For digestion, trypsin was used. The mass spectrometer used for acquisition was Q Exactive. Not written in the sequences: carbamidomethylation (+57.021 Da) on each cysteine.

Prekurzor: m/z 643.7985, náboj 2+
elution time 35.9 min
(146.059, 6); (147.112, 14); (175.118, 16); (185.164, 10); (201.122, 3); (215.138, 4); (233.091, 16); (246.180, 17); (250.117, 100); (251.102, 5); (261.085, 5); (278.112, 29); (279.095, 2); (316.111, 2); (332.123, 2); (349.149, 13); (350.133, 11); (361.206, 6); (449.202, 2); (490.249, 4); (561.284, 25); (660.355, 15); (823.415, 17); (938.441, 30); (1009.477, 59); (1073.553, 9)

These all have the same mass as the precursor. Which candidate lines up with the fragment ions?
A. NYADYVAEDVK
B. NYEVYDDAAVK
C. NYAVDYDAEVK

A. Count of matched b and y ions: 11 for A, 4 for B and 7 for C.

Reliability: 0.99
Assigned peaks: 147.112: y1 +K, 246.180: y2 +V, 361.206: y3 +D, 490.249: y4 +E, 561.284: y5 +A, 660.355: y6 +V, 823.415: y7 +Y, 938.441: y8 +D, 1009.477: y9 +A, 278.112: b2 +NY, 349.149: b3 +A, 261.085: b2-NH3, 332.123: b3-NH3, 250.117: a2, 251.102: internal DY-CO, 279.095: internal DY, 316.111: internal AED, 350.133: internal YAD, 449.202: internal ADYV